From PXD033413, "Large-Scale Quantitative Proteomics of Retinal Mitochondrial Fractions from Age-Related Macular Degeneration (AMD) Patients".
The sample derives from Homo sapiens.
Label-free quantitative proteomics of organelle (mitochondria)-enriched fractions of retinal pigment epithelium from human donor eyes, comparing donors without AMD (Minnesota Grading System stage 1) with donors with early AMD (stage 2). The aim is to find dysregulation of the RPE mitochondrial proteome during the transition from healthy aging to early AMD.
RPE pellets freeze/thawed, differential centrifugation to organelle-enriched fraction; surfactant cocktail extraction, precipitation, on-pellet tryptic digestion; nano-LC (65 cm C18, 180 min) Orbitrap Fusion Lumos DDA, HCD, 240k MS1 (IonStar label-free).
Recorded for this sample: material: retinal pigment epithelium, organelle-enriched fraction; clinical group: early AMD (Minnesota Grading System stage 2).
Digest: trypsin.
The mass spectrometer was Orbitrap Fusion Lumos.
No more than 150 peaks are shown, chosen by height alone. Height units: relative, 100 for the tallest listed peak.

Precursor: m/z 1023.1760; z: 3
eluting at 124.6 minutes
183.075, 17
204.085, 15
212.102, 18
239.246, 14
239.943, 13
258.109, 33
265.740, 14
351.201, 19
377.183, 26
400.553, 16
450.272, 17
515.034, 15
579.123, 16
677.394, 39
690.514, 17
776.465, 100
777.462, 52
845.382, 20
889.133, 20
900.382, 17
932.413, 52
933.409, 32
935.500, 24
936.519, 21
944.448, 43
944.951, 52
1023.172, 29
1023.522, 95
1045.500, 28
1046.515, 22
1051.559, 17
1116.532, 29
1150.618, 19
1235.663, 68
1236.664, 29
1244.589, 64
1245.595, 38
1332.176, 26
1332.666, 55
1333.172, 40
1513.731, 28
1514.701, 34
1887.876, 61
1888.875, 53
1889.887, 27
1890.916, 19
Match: EAGFPPGVVNIVPGYGPTAGAAISSHMDIDK
How sure: fairly confident, 90%
Modified residues: none
Precursor mass error: -1.9 ppm
Fragment assignments: y12 = 1244.589; y19 = 1887.876; y27^2 13C = 1332.666; y19 13C = 1888.875; y8 = 932.413; y19^2 13C = 944.951; y19^2 = 944.448; y27^2 13C2 = 1333.172; y12 13C = 1245.595; b3 = 258.109; y8 13C = 933.409; p^3 = 1023.172; y10 = 1116.532; y15 = 1513.731; y9 = 1045.500; y19 13C2 = 1889.887; y27^2 = 1332.176; y7 = 845.382; int. PPGV = 351.201; int. PPGVV = 450.272; b2-18 = 183.075